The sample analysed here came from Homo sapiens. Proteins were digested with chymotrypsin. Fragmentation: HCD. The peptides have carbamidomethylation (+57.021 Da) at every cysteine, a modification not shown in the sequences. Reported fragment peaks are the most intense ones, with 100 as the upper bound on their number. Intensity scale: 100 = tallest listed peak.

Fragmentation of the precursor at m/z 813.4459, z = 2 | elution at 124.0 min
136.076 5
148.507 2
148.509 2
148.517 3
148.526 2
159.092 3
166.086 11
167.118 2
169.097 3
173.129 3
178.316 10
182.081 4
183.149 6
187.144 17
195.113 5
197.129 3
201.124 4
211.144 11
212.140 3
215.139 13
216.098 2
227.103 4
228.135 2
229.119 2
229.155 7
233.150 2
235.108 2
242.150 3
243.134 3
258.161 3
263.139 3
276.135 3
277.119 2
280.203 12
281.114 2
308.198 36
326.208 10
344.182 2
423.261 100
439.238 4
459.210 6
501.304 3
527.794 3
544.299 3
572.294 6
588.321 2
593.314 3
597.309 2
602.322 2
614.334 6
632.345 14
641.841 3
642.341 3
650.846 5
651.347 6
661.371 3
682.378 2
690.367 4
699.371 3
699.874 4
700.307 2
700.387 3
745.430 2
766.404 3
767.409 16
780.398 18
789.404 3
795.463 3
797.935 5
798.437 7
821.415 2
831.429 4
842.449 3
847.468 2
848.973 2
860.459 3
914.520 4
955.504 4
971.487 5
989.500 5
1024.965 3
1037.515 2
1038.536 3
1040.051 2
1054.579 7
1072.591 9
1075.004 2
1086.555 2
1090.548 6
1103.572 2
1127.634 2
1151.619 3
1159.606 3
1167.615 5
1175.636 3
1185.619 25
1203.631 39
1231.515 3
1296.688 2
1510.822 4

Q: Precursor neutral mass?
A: 1624.877 Da, the result of (m/z minus 1.00728) times 2.

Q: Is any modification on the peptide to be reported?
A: Negative.

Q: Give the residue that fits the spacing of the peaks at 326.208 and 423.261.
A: A gap of 97.053 fits proline (P), residue mass 97.053.

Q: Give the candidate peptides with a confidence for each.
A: TLEDLKITGTMPPLP
ID confidence: almost certain

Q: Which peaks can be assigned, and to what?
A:
167.118 internal PP-CO
187.144 a2
195.113 internal PP
197.129 b2-H2O
201.124 internal DL-CO
211.144 y2-H2O
215.139 b2
229.119 internal DL
229.155 y2
243.134 internal LE
308.198 y3-H2O
326.208 y3
344.182 b3
423.261 y4
439.238 internal MPPL
459.210 b4
544.299 a5
572.294 b5
593.314 b11-H2O^2+
602.322 b11^2+
641.841 b12-H2O^2+
642.341 b12-H2O^2+ iso1
650.846 b12^2+
651.347 b12^2+ iso1
682.378 b6-H2O
690.367 b13-H2O^2+
699.371 b13^2+
699.874 b13^2+ iso1
700.387 b6
795.463 b7-H2O
914.520 b8
1072.591 b10
1175.636 a11
1185.619 b11-H2O
1203.631 b11
1510.822 b14

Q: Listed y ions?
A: y2, y3 and y4.